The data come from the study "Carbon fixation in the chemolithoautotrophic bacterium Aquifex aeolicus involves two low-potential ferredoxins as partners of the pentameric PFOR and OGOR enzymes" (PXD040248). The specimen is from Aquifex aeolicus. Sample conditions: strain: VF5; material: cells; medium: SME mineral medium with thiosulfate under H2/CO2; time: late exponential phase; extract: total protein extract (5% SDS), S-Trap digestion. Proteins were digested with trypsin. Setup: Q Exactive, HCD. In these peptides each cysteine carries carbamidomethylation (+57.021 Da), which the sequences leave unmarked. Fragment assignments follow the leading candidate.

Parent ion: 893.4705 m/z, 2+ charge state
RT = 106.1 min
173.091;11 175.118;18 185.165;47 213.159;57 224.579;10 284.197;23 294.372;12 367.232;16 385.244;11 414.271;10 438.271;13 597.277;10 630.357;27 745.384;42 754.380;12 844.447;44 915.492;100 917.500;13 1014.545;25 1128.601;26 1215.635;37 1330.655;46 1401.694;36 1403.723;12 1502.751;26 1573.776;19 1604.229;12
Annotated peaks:
173.091	int AT
175.118	y1
185.165	a2
213.159	b2
284.197	b3
367.232	b4-H2O
385.244	b4
438.271	b5-H2O
630.357	y5
745.384	y6
754.380	b8-H2O
844.447	y7
915.492	y8
1014.545	y9
1128.601	y10
1215.635	y11
1330.655	y12
1401.694	y13
1502.751	y14
1573.776	y15
Best hit: VLATADSNVAVDNLVER, very strong
Mods: none
Elemental formula: C75H128N22O28
Monoisotopic mass: 1784.9268 Da
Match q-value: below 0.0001
Protein's organism: Aquifex aeolicus
Precursor neutral mass: 1784.926 Da
Order not fixed by the main ion series: V1-L2, N13-E16